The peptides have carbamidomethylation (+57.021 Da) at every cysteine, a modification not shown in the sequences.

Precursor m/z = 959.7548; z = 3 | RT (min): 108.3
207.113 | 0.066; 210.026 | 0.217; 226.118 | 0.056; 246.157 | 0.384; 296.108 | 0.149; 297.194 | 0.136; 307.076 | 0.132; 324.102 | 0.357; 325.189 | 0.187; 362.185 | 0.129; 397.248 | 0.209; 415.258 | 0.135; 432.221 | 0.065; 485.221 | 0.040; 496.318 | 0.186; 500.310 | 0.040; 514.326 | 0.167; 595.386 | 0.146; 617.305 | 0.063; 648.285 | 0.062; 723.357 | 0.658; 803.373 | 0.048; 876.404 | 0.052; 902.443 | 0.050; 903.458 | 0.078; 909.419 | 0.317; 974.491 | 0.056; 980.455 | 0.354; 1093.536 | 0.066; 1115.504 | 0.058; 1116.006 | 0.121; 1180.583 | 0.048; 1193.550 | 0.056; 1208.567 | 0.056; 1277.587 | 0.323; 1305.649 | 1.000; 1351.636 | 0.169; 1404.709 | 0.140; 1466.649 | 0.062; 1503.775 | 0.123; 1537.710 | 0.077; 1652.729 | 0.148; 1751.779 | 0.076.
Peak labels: y2 at 246.157, y4 at 432.221, y7 at 723.357, y7++ at 362.185, y9 at 909.419, y10 at 980.455, y11 at 1093.536, y12 at 1180.583, y14 at 1351.636, y15 at 1466.649, y16 at 1537.710, y17 at 1652.729, y18 at 1751.779, y18++ at 876.404, y21++ at 1115.504, y23++ at 1193.550, y25++ at 1277.587, b2 at 324.102, b6 at 648.285, a2 at 296.108, PAG internal at 226.118, PAGV internal at 325.189, y21++ iso1 at 1116.006
Best match: YCPAGVYEWVDADGNSIAGEPGHADAR
Posterior probability: 99%
Calculated monoisotopic mass: 2876.2460 Da | Mass error: -1.2 ppm | Share of listed intensity explained: 56% | Bond coverage: 15 of 26 | Residues the ladder does not order: Y1-C2, P3-A4, G5-V6, Y7-W9, G14-N15, G19-E20, P21-H23, A24-D25, A26-R27

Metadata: Proteolysis: trypsin. The mass spectrometer used for acquisition was Q Exactive.